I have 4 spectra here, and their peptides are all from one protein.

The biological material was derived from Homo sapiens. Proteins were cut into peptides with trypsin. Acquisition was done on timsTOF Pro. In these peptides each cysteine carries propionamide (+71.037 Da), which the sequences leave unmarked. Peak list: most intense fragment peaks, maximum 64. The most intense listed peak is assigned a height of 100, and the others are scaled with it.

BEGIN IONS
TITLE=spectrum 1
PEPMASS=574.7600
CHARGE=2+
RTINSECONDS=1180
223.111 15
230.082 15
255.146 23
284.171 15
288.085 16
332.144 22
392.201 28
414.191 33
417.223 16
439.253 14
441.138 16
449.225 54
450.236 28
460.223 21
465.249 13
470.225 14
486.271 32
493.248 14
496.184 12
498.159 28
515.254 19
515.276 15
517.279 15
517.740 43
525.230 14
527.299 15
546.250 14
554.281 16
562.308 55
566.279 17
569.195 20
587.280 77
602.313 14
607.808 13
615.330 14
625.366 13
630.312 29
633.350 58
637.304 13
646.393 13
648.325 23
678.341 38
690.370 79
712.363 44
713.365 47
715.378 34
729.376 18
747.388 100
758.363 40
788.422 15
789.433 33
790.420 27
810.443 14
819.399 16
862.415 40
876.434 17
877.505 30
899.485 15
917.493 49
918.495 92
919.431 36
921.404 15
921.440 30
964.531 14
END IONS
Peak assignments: 255.146 is y2, 332.144 is int(GHH), 392.201 is y3, 441.138 is b6-H2O, 449.225 is y4, 460.223 is y10 2+, 498.159 is b7-H2O, 517.740 is y11 2+, 546.250 is y12 2+, 562.308 is y5, 569.195 is b8-H2O, 633.350 is y6, 690.370 is y7, 747.388 is y8, 862.415 is y9, 919.431 is y10
Interpretation: GGDGDGGALGHHV
Estimated confidence: firm, 99%
Alternative assignments: none found

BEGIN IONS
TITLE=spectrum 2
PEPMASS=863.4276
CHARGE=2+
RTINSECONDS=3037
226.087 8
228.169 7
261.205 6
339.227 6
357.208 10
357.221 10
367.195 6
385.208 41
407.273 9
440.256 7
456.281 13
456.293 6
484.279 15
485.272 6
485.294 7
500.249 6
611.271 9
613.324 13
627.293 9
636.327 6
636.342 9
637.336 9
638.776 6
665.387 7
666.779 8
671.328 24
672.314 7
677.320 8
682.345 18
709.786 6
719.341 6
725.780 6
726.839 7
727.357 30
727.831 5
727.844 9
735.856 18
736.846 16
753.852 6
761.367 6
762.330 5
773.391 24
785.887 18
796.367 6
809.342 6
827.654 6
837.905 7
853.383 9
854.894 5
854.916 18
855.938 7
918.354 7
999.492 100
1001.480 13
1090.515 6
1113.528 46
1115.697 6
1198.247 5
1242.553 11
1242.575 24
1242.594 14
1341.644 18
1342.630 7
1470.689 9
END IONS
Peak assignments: 228.169 is a3, 367.195 is b4-H2O, 385.208 is b4, 407.273 is y3, 456.281 is a5, 484.279 is b5, 500.249 is y8 2+, 613.324 is b6, 636.342 is y5, 671.328 is y11 2+, 726.839 is y12-H2O 2+, 727.357 is b7, 735.856 is y12 2+, 773.391 is y6, 854.916 is prec-NH3 2+, 999.492 is y8, 1090.515 is b10, 1113.528 is y9, 1242.575 is y10, 1341.644 is y11, 1470.689 is y12
Interpretation: GVVEVENPEHNDFLK
Estimated confidence: firm, 99%
Alternative assignments: none found

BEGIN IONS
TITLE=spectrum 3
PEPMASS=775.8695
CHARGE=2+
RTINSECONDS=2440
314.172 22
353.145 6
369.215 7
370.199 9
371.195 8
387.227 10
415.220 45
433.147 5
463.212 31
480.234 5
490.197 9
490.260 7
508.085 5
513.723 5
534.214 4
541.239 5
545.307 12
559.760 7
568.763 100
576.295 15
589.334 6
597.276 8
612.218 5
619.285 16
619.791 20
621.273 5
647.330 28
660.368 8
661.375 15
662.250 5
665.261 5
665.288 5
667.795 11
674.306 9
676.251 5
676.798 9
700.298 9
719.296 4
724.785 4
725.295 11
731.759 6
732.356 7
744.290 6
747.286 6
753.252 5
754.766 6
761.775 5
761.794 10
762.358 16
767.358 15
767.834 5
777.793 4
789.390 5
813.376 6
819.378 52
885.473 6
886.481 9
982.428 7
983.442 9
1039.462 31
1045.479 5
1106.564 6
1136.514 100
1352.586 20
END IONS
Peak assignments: 314.172 is b3, 415.220 is b4, 463.212 is y3, 490.197 is int(PGYGD), 559.760 is y10-H2O 2+, 568.763 is y10 2+, 576.295 is y4, 619.285 is y11 2+, 619.791 is y11 2+ M+1, 647.330 is y5, 667.795 is y12-H2O 2+, 676.798 is y12 2+, 732.356 is b7, 762.358 is y6, 767.358 is prec-NH3 2+, 789.390 is b8, 819.378 is y7, 982.428 is y8, 1039.462 is y9, 1136.514 is y10, 1352.586 is y12
Interpretation: VVDTPGYGDAINCR
Estimated confidence: firm, 99%
Alternative assignments: none found

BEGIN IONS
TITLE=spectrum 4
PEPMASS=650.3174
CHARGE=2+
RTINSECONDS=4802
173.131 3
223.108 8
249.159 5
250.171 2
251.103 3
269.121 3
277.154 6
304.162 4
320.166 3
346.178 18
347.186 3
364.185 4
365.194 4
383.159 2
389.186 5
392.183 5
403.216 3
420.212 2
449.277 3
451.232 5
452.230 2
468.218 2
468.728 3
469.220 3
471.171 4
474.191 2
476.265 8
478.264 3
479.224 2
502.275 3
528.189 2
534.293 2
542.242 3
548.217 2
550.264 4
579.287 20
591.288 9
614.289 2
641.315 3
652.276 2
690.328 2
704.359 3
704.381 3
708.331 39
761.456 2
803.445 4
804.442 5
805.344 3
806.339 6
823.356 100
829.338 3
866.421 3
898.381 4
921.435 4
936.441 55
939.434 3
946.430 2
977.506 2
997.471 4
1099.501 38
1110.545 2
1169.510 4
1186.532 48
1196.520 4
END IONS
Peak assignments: 173.131 is a2, 223.108 is int(SY-CO), 249.159 is int(YI-CO), 251.103 is int(SY), 277.154 is int(YI), 304.162 is y2, 346.178 is b3-H2O, 364.185 is b3, 392.183 is int(YID), 451.232 is y3, 468.728 is y7 2+, 550.264 is y8 2+, 579.287 is y4, 641.315 is prec-H2O 2+, 690.328 is y5-H2O, 708.331 is y5, 805.344 is y6-H2O, 806.339 is y6-NH3, 823.356 is y6, 936.441 is y7, 1099.501 is y8, 1169.510 is y9-NH3, 1186.532 is y9
Interpretation: ISYIDEQFER
Estimated confidence: firm, 99%
Alternative assignments: none found

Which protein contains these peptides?
Septin-2 (SEPTIN2, Q15019).

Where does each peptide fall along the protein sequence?
VVDTPGYGDAINCR (99-112), ISYIDEQFER (119-128), GVVEVENPEHNDFLK (261-275), GGDGDGGALGHHV (349-361).

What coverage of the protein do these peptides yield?
Of the 361 residues in the protein, the peptides cover 52, or 14%.